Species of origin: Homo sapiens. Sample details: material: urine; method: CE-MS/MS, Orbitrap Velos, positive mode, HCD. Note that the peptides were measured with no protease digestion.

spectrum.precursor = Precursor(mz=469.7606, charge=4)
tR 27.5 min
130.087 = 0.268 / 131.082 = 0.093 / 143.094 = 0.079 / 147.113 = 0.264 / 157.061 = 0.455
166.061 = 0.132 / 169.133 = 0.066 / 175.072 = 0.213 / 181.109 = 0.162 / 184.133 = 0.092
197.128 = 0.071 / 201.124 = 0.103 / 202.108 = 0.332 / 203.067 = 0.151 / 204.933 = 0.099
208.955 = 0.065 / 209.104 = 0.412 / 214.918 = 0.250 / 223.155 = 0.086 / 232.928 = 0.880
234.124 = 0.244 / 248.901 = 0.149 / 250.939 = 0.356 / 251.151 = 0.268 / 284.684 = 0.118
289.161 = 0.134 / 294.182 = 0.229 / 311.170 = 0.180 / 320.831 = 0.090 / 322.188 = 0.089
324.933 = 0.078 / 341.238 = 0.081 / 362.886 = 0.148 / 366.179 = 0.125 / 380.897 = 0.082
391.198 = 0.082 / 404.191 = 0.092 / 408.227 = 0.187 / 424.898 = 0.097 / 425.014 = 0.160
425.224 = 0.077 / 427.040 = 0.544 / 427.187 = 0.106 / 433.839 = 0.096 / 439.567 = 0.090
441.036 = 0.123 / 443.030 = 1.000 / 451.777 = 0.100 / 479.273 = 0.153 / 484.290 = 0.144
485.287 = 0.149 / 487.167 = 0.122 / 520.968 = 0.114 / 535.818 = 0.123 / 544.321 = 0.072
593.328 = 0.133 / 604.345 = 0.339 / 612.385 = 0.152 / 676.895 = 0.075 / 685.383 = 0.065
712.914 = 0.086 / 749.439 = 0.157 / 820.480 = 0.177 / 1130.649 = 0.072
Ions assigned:
| m/z | ion |
|---|---|
| 147.113 | y1 +K |
| 294.182 | y2 +F |
| 408.227 | y3 +N |
| 604.345 | y5 +PV |
| 544.321 | y9^2+ |
| 676.895 | y11^2+ +HK |
| 520.968 | y13^3+ +HA |
| 203.067 | b2 +SD |
| 424.898 | b11^3+ |
| 685.383 | b12^2+ +P |
| 130.087 | y1-NH3 |
| 391.198 | y3-NH3 |
| 175.072 | a2 |
Shortlist:
#1 SDLHAHKLRVDPVNFK 99%
Mods: none; Elemental formula: C84H134N26O23; Precursor mass error: +0.9 ppm; Explained intensity: 19%